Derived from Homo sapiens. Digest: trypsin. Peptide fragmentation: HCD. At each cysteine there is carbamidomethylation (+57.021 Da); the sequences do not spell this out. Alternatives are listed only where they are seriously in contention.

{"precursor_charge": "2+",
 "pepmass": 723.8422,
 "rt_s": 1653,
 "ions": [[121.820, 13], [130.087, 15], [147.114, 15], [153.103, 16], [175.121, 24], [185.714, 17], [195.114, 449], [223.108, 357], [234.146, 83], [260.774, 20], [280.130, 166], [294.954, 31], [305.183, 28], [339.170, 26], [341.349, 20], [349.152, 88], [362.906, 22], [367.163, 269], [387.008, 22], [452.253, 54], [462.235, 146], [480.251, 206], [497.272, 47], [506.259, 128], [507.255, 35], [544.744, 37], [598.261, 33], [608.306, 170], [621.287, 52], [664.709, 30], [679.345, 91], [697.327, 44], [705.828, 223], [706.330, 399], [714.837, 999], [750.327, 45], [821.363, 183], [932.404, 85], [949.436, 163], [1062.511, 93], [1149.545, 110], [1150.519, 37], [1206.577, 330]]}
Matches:
  (+42.01)-TPGSLQAEDSNASK - high, 99%
Modifications: acetylation on the N-terminus
Chemical formula: C58H95N17O26
Theoretical neutral mass: 1445.6634 Da
Observed mass: 1445.670 Da
Annotated peaks:
| m/z | ion |
|---|---|
| 130.087 | y(1)-NH3 |
| 147.114 | y(1) |
| 223.108 | b(2)-H2O |
| 234.146 | y(2) |
| 280.130 | b(3)-H2O |
| 305.183 | y(3) |
| 367.163 | b(4)-H2O |
| 480.251 | b(5)-H2O |
| 506.259 | y(5) |
| 608.306 | b(6)-H2O |
| 621.287 | y(6) |
| 679.345 | b(7)-H2O |
| 714.837 | precursor-H2O^2 |
| 750.327 | y(7) |
| 821.363 | y(8) |
| 932.404 | y(9)-NH3 |
| 1062.511 | y(10) |
| 1149.545 | y(11) |